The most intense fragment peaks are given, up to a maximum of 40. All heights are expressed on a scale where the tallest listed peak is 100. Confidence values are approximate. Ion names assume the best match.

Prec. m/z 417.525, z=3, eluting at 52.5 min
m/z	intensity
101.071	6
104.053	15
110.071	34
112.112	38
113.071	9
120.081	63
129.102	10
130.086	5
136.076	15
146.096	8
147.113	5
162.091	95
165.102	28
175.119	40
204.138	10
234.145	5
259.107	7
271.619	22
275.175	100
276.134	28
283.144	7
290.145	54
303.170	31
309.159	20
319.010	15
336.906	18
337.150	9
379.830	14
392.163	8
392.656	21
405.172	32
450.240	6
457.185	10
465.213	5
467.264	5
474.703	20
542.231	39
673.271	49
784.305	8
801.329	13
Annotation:
- y1, 175.119
- y2, 290.145
- y3, 405.172
- y4, 542.231
- y4²⁺, 271.619
- y5, 673.271
- y6, 801.329
- y7²⁺, 474.703
- b2, 303.170
- b3, 450.240
- y6-NH3, 784.305
- y6-H2O²⁺, 392.163
- y6-NH3²⁺, 392.656
- a1, 112.112
- a2, 275.175
- internal-FQ, 276.134
- Q immonium, 101.071
- M immonium, 104.053
- H immonium, 110.071
- F immonium, 120.081
- Y immonium, 136.076
Top hit: [Delta:H(2)C(2)]-LYFQMHDDR
Probability: 0.85
Intensity explained: 69% | Backbone bonds with an ion: 7 of 8 | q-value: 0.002 | From protein: N-terminal acetyltransferase A complex subunit NAT1 (NAT1, P12945) | Residues: 614-622 | Precursor neutral mass: 1249.553 Da

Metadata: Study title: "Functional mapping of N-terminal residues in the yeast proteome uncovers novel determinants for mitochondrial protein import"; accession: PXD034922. The sample under study is from Saccharomyces cerevisiae. Digestion protease: trypsin. Instrument: Q Exactive; fragmentation: HCD.